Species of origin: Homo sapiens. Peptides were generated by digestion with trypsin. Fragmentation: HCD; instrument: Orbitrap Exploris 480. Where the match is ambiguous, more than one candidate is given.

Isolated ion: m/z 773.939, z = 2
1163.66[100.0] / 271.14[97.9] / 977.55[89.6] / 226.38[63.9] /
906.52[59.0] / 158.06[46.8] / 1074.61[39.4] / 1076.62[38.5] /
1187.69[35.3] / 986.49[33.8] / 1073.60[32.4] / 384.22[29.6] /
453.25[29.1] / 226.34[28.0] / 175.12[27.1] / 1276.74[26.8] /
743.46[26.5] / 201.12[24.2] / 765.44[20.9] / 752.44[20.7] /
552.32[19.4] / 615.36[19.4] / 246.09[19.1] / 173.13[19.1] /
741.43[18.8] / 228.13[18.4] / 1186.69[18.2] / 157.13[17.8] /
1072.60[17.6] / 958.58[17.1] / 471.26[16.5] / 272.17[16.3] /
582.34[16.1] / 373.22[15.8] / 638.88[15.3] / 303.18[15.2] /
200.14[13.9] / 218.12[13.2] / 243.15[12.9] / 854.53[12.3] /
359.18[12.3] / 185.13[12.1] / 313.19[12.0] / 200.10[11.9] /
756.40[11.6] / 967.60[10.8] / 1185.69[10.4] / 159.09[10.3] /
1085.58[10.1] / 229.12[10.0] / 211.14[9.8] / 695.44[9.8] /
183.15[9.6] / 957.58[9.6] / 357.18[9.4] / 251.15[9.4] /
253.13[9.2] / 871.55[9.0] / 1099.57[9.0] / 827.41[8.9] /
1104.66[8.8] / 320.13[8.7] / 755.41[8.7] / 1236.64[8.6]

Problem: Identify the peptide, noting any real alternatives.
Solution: (carb)-NLLSVAYKNVVGAR - high

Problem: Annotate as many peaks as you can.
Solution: b1 at 158.06; int. LS-CO at 173.13; y1 at 175.12; int. LS at 201.12; int. VGA at 228.13; a2 at 243.15; b2-H2O at 253.13; b2 at 271.14; y3 at 303.18; int. NVV at 313.19; b3 at 384.22; b4-H2O at 453.25; b4 at 471.26; b5-H2O at 552.32; y11++ at 582.34; y6 at 615.36; y12++ at 638.88; y7 at 743.46; y8 at 906.52; y9 at 977.55; y10 at 1076.62; y11 at 1163.66; y12 at 1276.74

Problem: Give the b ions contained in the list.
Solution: b1, b2, b3 and b4.

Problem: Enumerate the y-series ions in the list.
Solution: y1, y3, y6, y7, y8, y9, y10, y11 and y12.

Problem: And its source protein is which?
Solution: 14-3-3 protein eta (YWHAH, Q04917), residues 43 to 56; the same sequence is also encoded elsewhere (other genes: 3).